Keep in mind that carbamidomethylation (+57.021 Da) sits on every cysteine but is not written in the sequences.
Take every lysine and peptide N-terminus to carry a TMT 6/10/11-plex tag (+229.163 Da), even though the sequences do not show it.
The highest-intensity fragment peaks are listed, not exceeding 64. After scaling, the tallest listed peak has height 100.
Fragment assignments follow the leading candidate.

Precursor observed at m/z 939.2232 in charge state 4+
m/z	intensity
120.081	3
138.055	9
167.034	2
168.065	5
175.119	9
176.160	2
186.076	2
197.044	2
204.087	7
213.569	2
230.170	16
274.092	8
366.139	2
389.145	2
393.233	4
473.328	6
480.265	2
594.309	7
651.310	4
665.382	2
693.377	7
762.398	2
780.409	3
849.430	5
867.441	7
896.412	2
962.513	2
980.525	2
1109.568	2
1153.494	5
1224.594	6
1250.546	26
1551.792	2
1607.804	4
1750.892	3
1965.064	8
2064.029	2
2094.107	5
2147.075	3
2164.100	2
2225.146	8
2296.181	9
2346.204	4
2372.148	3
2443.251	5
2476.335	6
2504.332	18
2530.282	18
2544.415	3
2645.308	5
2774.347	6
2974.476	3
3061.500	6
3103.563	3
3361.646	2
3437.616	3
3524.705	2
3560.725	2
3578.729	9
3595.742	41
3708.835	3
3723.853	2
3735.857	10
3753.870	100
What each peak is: y1 +R at 175.119 | y5 at 651.310 | y8 +GST at 896.412 | y10 +PC at 1153.494 | y11 +P at 1250.546 | y12 +K at 1607.804 | y13 +K at 1965.064 | y14 +E at 2094.107 | y15 +M at 2225.146 | y16 +A at 2296.181 | y17 +F at 2443.251 | y18 +S at 2530.282 | y19 +D at 2645.308 | y20 +E at 2774.347 | y22 +SI at 2974.476 | y23 +S at 3061.500 | y26 +SNV at 3361.646 | b1 +Y at 393.233 | b2 +S at 480.265 | b3 +N at 594.309 | b4 +V at 693.377 | b5 +S at 780.409 | b6 +S at 867.441 | b7 +I at 980.525 | b8 +E at 1109.568 | b9 +D at 1224.594 | b15 at 2147.075 | b16 +K at 2504.332 | b22 at 3103.563 | b5-H2O at 762.398 | b6-H2O at 849.430 | b7-H2O at 962.513 | a4 at 665.382 | a16 at 2476.335 | precursor at 3753.870 | F immonium at 120.081 | cleaved tag at 230.170
Ranking:
1. YSNVSSIEDSFAMEKKPPCGSTPYSER (confident, 99%)
Calculated monoisotopic mass: 3752.8634 Da; Mass error: +0.1 ppm; Explained intensity: 70%; Cleavages seen: 20 of 26; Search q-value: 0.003; Protein: Zinc finger protein 185 (ZNF185, O15231); Protein's organism: Homo sapiens; Observed mass: 3752.864 Da

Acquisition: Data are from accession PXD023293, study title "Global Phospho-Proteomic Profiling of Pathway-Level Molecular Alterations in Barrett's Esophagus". The specimen is from Homo sapiens. The sample: material: esophageal biopsy; multiplexed: Barrett's esophagus, paired adjacent normal and non-Barrett's control biopsies. enzyme=trypsin. For these measurements the instrument was Q Exactive HF-X. Multiply charged fragments may be listed at their singly charged m/z, since the data were charge-deconvoluted.